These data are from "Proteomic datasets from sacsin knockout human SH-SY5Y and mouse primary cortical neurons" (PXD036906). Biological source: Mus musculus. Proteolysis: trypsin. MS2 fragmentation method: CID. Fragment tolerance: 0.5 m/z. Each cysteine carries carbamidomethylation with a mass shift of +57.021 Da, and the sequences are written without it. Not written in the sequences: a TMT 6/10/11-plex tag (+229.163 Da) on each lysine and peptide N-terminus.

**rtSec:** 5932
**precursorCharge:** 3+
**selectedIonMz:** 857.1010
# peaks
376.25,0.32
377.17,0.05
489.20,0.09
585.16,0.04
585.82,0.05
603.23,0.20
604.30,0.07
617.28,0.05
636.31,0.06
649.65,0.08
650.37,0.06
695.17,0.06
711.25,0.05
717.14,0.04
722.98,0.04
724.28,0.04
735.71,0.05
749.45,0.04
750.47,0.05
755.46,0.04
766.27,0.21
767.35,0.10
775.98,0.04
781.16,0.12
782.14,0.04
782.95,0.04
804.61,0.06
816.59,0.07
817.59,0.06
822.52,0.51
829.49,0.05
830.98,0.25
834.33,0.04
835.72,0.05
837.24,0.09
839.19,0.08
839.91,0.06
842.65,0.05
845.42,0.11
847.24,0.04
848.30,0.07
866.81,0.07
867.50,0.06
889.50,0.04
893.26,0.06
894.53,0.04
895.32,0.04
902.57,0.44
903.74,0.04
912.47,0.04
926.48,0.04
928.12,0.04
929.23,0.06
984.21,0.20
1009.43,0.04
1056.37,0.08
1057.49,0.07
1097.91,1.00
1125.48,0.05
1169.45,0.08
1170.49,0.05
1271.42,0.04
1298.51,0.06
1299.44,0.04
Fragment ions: 376.25 is y1+, 489.20 is y2+, 603.23 is y3+, 766.27 is y4+, 837.24 is y5+, 1009.43 is y7+, 1271.42 is y9+, 636.31 is y9++, 781.16 is b5+, 1056.37 is b7+, 1169.45 is b8+, 1298.51 is b9+, 649.65 is b9++, 866.81 is b13++, 902.57 is b14++, 984.21 is b15++, 1097.91 is b17++, 377.17 is y1+ isotope, 604.30 is y3+ isotope, 767.35 is y4+ isotope, 782.14 is b5+ isotope, 1170.49 is b8+ isotope, 1299.44 is b9+ isotope
Putative peptide: SSYDVFQLEFN[+0.9840]DGAYNIK (0.75) / SSYDVFQ[+0.9840]LEFNDGAYNIK (0.10) / anything else (0.15)
These differ only in where the modification sits.
Protein match: Fascin (Fscn1, Q61553)
Position in protein: 409-426
Observed mass: 2568.281 Da